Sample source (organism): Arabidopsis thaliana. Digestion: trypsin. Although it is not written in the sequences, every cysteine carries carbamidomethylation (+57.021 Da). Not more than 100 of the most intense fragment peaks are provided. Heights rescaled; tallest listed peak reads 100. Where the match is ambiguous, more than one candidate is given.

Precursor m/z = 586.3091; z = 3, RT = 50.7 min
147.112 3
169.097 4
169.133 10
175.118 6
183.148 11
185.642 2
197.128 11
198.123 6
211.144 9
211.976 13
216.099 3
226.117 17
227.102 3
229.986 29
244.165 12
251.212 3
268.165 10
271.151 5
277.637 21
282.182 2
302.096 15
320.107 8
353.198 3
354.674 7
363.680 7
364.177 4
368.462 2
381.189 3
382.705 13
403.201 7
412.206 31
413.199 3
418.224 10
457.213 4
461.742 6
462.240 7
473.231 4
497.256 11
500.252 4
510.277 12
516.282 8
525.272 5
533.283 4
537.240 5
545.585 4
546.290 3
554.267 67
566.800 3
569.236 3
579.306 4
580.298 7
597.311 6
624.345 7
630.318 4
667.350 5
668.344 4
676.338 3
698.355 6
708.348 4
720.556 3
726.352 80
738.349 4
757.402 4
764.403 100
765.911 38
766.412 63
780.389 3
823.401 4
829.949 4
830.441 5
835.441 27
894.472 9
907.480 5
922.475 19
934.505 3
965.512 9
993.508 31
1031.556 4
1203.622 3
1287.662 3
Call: NRPAASEPVAPLPAND(-18.01)R
Conf.: 85%
Other contenders: none
Modified residues: dehydration on D16
Monoisotopic mass: 1755.9016 Da
Intensity explained: 66%
Backbone bonds with an ion: 11 of 16
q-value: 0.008
Neutral mass: 1755.905 Da
Peak labels:
169.097  int. PA
169.133  int. PV-CO
175.118  y1
183.148  int. PL-CO
197.128  int. PV
211.144  int. PL
227.102  int. EP
268.165  int. PVA
271.151  b2
277.637  y5 2+
282.182  int. APL
354.674  b7-H2O 2+
363.680  b7 2+
382.705  y7 2+
403.201  b8-H2O 2+
412.206  b8 2+
413.199  int. SEPV
418.224  y8 2+
457.213  y4
461.742  b9 2+
462.240  b9 2+ 13C
497.256  b10 2+
510.277  b5
516.282  y10 2+
537.240  y5-NH3
554.267  y5
580.298  precursor-H2O 3+
597.311  b6
667.350  y6
698.355  a7
708.348  b7-H2O
726.352  b7
764.403  y7
823.401  b8
835.441  y8
894.472  a9
922.475  b9
934.505  y9
965.512  a10
993.508  b10
1031.556  y10